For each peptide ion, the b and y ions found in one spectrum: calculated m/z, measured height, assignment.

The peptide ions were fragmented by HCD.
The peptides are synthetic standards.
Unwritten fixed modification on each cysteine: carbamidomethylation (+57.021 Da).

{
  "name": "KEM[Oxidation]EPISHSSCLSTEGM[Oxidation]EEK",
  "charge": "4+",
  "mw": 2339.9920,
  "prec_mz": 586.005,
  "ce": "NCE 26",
  "msms": {"651.776": [100, "b11 2+"],"708.318": [47, "b12 2+"],"609.255": [43, "y5"],"839.345": [40, "y7"],"738.297": [31, "y6"],"501.559": [20, "b13 3+"],"751.834": [19, "b13 2+"],"926.377": [15, "y8"],"420.176": [12, "y7 2+"],"571.761": [9, "b10 2+"],"802.358": [5, "b14 2+"],"276.155": [4, "y2"],"534.223": [4, "b4"],"552.233": [4, "y4"],"643.766": [4, "y11 2+"],"744.360": [4, "b6"],"147.113": [3, "y1"],"463.692": [3, "y8 2+"],"520.234": [3, "y9 2+"],"597.263": [3, "b16 3+"],"258.145": [1, "b2"]}
}

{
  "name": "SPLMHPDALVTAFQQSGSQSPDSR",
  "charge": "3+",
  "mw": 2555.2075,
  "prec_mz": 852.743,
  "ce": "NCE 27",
  "msms": {"920.407": [100, "y9"],"833.375": [79, "y8"],"474.231": [64, "y4"],"561.263": [58, "y5"],"1048.465": [58, "y10"],"1061.545": [45, "b10"],"1233.630": [45, "b12"],"262.151": [42, "y2"],"776.353": [30, "y7"],"962.476": [30, "b9"],"1176.524": [27, "y11"],"1380.698": [24, "b13"],"581.800": [21, "b11 2+"],"689.321": [21, "y6"],"617.318": [18, "b12 2+"],"566.276": [15, "b5"],"690.853": [15, "b13 2+"],"862.427": [15, "b16 2+"],"1162.593": [15, "b11"],"175.119": [12, "y1"],"531.276": [12, "b10 2+"],"754.882": [12, "b14 2+"],"818.911": [12, "b15 2+"],"1323.592": [12, "y12"],"1508.757": [12, "b14"],"481.742": [9, "b9 2+"],"524.736": [9, "y10 2+"],"849.392": [9, "b8"],"298.176": [6, "b3"],"588.766": [6, "y11 2+"],"662.300": [6, "y12 2+"],"1041.999": [6, "b20 2+"],"185.092": [3, "b2"],"778.355": [3, "b7"],"934.454": [3, "b18 2+"],"1394.630": [3, "y13"]}
}

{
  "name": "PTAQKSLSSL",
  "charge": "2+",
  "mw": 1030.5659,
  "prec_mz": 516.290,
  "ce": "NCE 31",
  "msms": {"833.473": [100, "y8"],"934.520": [94, "y9"],"219.134": [78, "y2"],"199.108": [73, "b2"],"132.102": [49, "y1"],"634.377": [49, "y6"],"398.203": [34, "b4"],"813.446": [30, "b8"],"762.436": [29, "y7"],"726.414": [28, "b7"],"270.145": [26, "b3"],"613.330": [25, "b6"],"526.298": [24, "b5"],"900.479": [19, "b9"],"306.166": [16, "y3"],"450.743": [16, "b9 2+"],"407.227": [6, "b8 2+"],"363.711": [5, "b7 2+"]}
}

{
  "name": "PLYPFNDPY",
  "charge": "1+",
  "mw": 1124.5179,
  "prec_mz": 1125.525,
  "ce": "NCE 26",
  "msms": {"752.325": [100, "y6"],"847.398": [64, "b7"],"915.388": [29, "y7"],"732.372": [11, "b6"],"374.207": [9, "b3"],"279.134": [8, "y2"],"618.329": [7, "b5"],"211.144": [4, "b2"],"471.260": [3, "b4"],"508.204": [2, "y4"],"394.161": [1, "y3"],"944.451": [1, "b8"]}
}

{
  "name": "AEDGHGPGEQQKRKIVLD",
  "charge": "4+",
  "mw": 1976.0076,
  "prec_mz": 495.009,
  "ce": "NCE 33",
  "msms": {"592.983": [100, "y16 3+"],"734.418": [64, "y13 2+"],"635.997": [50, "y17 3+"],"535.634": [32, "y14 3+"],"705.907": [31, "y12 2+"],"201.087": [29, "b2"],"247.129": [23, "y2"],"554.641": [21, "y15 3+"],"134.045": [8, "y1"],"657.380": [8, "y11 2+"],"564.348": [6, "y9 2+"],"470.940": [5, "y12 3+"],"489.947": [3, "y13 3+"],"577.636": [3, "b16 3+"],"802.947": [3, "y14 2+"],"831.458": [3, "y15 2+"],"255.601": [2, "b5 2+"],"510.194": [2, "b5"],"615.331": [2, "b17 3+"],"628.870": [2, "y10 2+"],"743.477": [2, "y6"],"871.572": [2, "y7"],"284.112": [1, "b6 2+"],"316.114": [1, "b3"],"346.197": [1, "y3"],"436.290": [1, "y7 2+"],"567.216": [1, "b6"],"816.416": [1, "b15 2+"]}
}

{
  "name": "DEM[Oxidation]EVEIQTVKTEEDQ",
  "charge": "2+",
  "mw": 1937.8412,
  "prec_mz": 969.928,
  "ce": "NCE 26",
  "msms": {"521.155": [100, "b4"],"749.331": [88, "y6"],"620.223": [56, "b5"],"949.447": [52, "y8"],"392.112": [47, "b3"],"1077.506": [45, "y9"],"1319.633": [42, "y11"],"262.103": [40, "y2"],"1190.590": [37, "y10"],"848.400": [30, "y7"],"147.076": [28, "y1"],"862.350": [28, "b7"],"621.236": [19, "y5"],"245.077": [18, "b2"],"391.146": [11, "y3"],"990.408": [7, "b8"],"1418.701": [7, "y12"],"1091.456": [6, "b9"],"520.189": [5, "y4"],"847.893": [4, "y14 2+"],"1419.667": [4, "b12"],"839.380": [2, "b14 2+"],"896.893": [2, "b15 2+"],"774.859": [1, "b13 2+"],"1547.744": [1, "y13"]}
}

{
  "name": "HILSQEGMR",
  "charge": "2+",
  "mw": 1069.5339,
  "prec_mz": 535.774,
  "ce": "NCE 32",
  "msms": {"820.398": [100, "y7"],"251.150": [41, "b2"],"933.482": [28, "y8"],"707.314": [22, "y6"],"363.181": [6, "y3"],"175.119": [4, "y1"],"364.234": [4, "b3"],"620.282": [3, "y5"],"492.223": [2, "y4"]}
}

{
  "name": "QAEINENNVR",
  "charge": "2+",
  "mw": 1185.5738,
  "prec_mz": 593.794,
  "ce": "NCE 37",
  "msms": {"745.359": [100, "y6"],"987.485": [51, "y8"],"858.443": [48, "y7"],"631.316": [33, "y5"],"502.273": [32, "y4"],"175.119": [26, "y1"],"329.146": [17, "b3"],"200.103": [16, "b2"],"1058.522": [15, "y9"],"388.230": [8, "y3"],"274.187": [6, "y2"]}
}

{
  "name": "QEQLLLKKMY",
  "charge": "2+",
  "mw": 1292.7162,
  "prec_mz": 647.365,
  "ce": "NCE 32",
  "msms": {"441.217": [100, "y3"],"258.108": [70, "b2"],"569.312": [70, "y4"],"182.081": [60, "y1"],"313.122": [56, "y2"],"682.396": [51, "y5"],"795.480": [51, "y6"],"386.167": [47, "b3"],"908.564": [30, "y7"],"499.251": [23, "b4"],"518.815": [23, "y8 2+"],"612.335": [16, "b5"],"556.828": [9, "b9 2+"],"583.336": [9, "y9 2+"]}
}

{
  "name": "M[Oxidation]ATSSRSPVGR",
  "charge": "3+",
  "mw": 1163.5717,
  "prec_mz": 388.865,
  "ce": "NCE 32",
  "msms": {"473.757": [100, "y9 2+"],"423.233": [83, "y8 2+"],"175.119": [61, "y1"],"509.275": [60, "y10 2+"],"428.262": [37, "y4"],"379.717": [28, "y7 2+"],"232.140": [22, "y2"],"331.209": [16, "y3"],"219.080": [12, "b2"],"214.634": [8, "y4 2+"],"336.201": [6, "y6 2+"]}
}

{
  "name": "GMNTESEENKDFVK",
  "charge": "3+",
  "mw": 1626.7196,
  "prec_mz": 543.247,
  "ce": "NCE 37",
  "msms": {"147.113": [100, "y1"],"1095.532": [67, "y9"],"879.457": [42, "y7"],"548.269": [40, "y9 2+"],"393.250": [37, "y3"],"189.069": [35, "b2"],"750.414": [34, "y6"],"508.277": [33, "y4"],"246.181": [31, "y2"],"1008.500": [28, "y8"],"663.315": [20, "y11 2+"],"1224.574": [19, "y10"],"612.791": [18, "y10 2+"],"636.372": [16, "y5"],"720.336": [16, "y12 2+"],"303.112": [5, "b3"],"197.128": [4, "y3 2+"],"375.711": [4, "y6 2+"],"504.753": [3, "y8 2+"],"1325.622": [3, "y11"]}
}

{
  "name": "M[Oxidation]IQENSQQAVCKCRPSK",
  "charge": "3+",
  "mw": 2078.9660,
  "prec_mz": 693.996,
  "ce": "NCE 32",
  "msms": {"910.431": [100, "y15 2+"],"846.401": [71, "y14 2+"],"781.880": [41, "y13 2+"],"935.455": [38, "y7"],"261.127": [24, "b2"],"724.858": [18, "y12 2+"],"389.185": [16, "b3"],"1034.523": [16, "y8"],"1105.561": [16, "y9"],"647.329": [15, "y5"],"1233.619": [13, "y10"],"966.973": [12, "y16 2+"],"775.424": [11, "y6"],"331.198": [10, "y3"],"487.299": [8, "y4"],"553.284": [8, "y9 2+"],"617.313": [8, "y10 2+"],"468.231": [7, "y7 2+"],"147.113": [6, "y1"],"517.765": [6, "y8 2+"],"681.342": [4, "y11 2+"],"518.228": [3, "b4"],"1145.526": [3, "b10"],"1448.710": [3, "y12"],"324.168": [2, "y5 2+"],"388.216": [2, "y6 2+"],"1361.678": [2, "y11"],"1562.753": [2, "y13"]}
}